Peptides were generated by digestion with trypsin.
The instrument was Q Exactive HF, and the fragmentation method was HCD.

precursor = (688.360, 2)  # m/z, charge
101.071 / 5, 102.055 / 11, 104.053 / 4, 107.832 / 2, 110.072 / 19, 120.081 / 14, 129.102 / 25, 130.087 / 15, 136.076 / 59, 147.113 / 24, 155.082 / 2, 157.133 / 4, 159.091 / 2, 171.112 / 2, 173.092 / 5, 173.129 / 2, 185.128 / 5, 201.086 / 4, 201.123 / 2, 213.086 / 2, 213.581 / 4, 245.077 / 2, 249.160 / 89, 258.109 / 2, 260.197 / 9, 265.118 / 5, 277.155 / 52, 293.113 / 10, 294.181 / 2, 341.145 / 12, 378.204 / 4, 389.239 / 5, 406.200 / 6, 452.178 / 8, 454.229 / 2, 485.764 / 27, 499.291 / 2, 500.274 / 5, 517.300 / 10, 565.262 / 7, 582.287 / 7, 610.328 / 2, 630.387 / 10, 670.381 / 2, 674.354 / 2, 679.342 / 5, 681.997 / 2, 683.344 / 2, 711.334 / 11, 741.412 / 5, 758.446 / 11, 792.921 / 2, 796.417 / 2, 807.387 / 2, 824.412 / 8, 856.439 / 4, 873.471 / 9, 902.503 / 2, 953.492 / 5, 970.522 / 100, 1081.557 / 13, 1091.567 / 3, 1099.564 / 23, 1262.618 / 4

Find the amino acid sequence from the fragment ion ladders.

Precursor at m/z 688.360 and 2+, hence neutral mass 1374.705 Da.

y series (read from the C-terminus; start 19.018, water plus a proton):
y1 147.113: +128.095 = K
y2 260.197: +113.084 = L/I
y3 389.239: +129.042 = E
y4 517.300: +128.061 = Q
y5 630.387: +113.087 = L/I
y6 758.446: +128.059 = Q
y7 873.471: +115.025 = D
y8 970.522: +97.051 = P
y9 1099.564: +129.042 = E
y10 1262.618: +163.054 = Y
Step from the last y ion to MH+: 113.09 = L/I

Beginning at a proton (1.007), read the b ions from the N-terminus:
b2 277.155: +276.148 = possibly L/I + Y
b3 406.200: +129.045 = E

matched_peptide = LYEPDQLQELK; calculated_mass = 1374.703 Da. The mass differences alone cannot distinguish L from I.

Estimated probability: 0.99
What each peak is:
101.071 imm. Q
102.055 imm. E
129.102 y1-H2O
130.087 y1-NH3
136.076 imm. Y
147.113 y1
213.086 int. PD
249.160 a2
258.109 int. QE
260.197 y2
265.118 int. YE-CO
277.155 b2
293.113 int. YE
341.145 int. PDQ
378.204 a3
389.239 y3
406.200 b3
454.229 int. PDQL
485.764 y8++
499.291 y4-H2O
500.274 y4-NH3
517.300 y4
582.287 int. PDQLQ
630.387 y5
711.334 int. PDQLQE
741.412 y6-NH3
758.446 y6
856.439 y7-NH3
873.471 y7
953.492 y8-NH3
970.522 y8
1081.557 y9-H2O
1099.564 y9
1262.618 y10